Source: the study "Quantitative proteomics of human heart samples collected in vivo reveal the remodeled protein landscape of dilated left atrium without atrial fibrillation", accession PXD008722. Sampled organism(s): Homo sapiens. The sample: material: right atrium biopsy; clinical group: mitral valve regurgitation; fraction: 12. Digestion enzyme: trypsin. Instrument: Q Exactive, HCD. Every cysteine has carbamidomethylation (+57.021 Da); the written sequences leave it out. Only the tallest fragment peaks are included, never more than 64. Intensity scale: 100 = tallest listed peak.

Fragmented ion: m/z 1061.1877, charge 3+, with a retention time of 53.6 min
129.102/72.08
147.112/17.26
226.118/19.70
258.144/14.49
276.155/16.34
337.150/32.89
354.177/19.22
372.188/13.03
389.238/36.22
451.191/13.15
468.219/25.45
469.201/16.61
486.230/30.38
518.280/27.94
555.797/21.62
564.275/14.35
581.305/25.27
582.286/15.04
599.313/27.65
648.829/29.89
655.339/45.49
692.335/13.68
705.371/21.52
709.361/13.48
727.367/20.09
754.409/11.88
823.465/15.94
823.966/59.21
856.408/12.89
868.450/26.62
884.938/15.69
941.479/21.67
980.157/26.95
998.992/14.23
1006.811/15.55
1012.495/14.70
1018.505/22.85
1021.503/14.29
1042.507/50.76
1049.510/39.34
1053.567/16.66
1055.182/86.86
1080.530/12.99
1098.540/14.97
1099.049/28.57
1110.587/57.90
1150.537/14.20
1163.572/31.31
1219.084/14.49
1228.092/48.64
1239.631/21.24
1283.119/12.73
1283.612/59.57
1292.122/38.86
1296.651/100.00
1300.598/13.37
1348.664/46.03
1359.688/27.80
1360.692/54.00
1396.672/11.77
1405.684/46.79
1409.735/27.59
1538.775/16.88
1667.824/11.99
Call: ENKNLQEEISDLTEQ[Deamidated]LGEGGKNVHELEK (0.99)
Mods: deamidation on Q15 | Calculated monoisotopic mass: 3180.5422 Da | Precursor error: -0.3 ppm | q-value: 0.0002 | Protein: Myosin-6 (MYH6, P13533) | Residues: 1503-1530 | Protein's organism: Homo sapiens | Order not shown by the fragments: E1-N2, G20-K21
Interpreted peaks:
129.102/72.08 (y1-H2O)
147.112/17.26 (y1)
226.118/19.70 (none)
258.144/14.49 (y2-H2O)
276.155/16.34 (y2)
337.150/32.89 (none)
354.177/19.22 (b3-H2O)
372.188/13.03 (b3)
389.238/36.22 (y3)
451.191/13.15 (none)
468.219/25.45 (b4-H2O)
469.201/16.61 (b4-NH3)
486.230/30.38 (b4)
518.280/27.94 (y4)
555.797/21.62 (y10++)
564.275/14.35 (none)
581.305/25.27 (b5-H2O)
582.286/15.04 (b5-NH3)
599.313/27.65 (b5)
648.829/29.89 (y12++)
655.339/45.49 (y5)
692.335/13.68 (none)
705.371/21.52 (y13++)
709.361/13.48 (b6-H2O)
727.367/20.09 (b6)
754.409/11.88 (y6)
823.465/15.94 (none)
823.966/59.21 (none)
856.408/12.89 (b7)
868.450/26.62 (y7)
884.938/15.69 (y16++)
941.479/21.67 (y17++)
980.157/26.95 (y26+++)
998.992/14.23 (y18++)
1006.811/15.55 (none)
1012.495/14.70 (none)
1018.505/22.85 (none)
1021.503/14.29 (none)
1042.507/50.76 (y19++)
1049.510/39.34 (none)
1053.567/16.66 (y9)
1055.182/86.86 (p-H2O+++)
1080.530/12.99 (b9-H2O)
1098.540/14.97 (b9)
1099.049/28.57 (y20++)
1110.587/57.90 (y10)
1150.537/14.20 (none)
1163.572/31.31 (y21++)
1219.084/14.49 (y22-H2O++)
1228.092/48.64 (y22++)
1239.631/21.24 (y11)
1283.119/12.73 (y23-H2O++)
1283.612/59.57 (y23-NH3++)
1292.122/38.86 (y23++)
1296.651/100.00 (y12)
1300.598/13.37 (b11)
1348.664/46.03 (y24++)
1359.688/27.80 (none)
1360.692/54.00 (none)
1396.672/11.77 (none)
1405.684/46.79 (y25++)
1409.735/27.59 (y13)
1538.775/16.88 (y14)
1667.824/11.99 (y15)